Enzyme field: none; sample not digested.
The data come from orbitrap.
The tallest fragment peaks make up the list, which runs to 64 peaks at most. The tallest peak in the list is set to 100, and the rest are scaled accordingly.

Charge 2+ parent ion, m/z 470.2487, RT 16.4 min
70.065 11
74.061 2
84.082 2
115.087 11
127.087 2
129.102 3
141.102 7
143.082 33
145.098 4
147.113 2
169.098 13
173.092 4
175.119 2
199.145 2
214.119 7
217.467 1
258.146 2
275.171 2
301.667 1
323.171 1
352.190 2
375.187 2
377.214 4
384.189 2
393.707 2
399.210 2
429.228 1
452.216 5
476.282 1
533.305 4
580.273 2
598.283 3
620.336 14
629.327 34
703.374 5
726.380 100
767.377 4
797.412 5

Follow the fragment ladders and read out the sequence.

Precursor neutral mass is 938.483 Da (m/z 470.2487, charge state 2+).

y series, read from the C-terminus, starting from water plus a proton (19.018):
y1 147.113: +128.095 = K
y2 275.171: +128.058 = Q
y ion 629.327: +354.156 = a stretch of undetermined residues
y ion 726.380: +97.053 = P
y ion 797.412: +71.032 = A
What remains between the final y ion and the whole peptide (MH+)? 142.08 = perhaps A + A

Reading the b ions from the N-terminus, with a proton (1.007) as the start:
b2 143.082: +142.075 = perhaps A + A
b3 214.119: +71.037 = A

Together the steps give <gap 142.075>AP<gap 354.156>QK, with each open stretch written as its mass.

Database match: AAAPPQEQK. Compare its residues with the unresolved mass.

142.075 = AA (calculated 142.074)
354.156 = PQE (calculated 354.154)
The whole peptide comes to 938.482 Da, against 938.483 measured.

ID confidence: confident
Peak assignments: y1 (147.113); y2 (275.171); y5 (629.327); y6 (726.380); y7 (797.412); y7^2 (399.210); b2 (143.082); b3 (214.119); y1-H2O (129.102); y2-NH3 (258.146); a2 (115.087); internal-AP-CO (141.102); internal-AP (169.098); internal-PPQ (323.171); internal-PPQE (452.216); internal-PPQEQ (580.273); P immonium (70.065); K-NH3 immonium (84.082)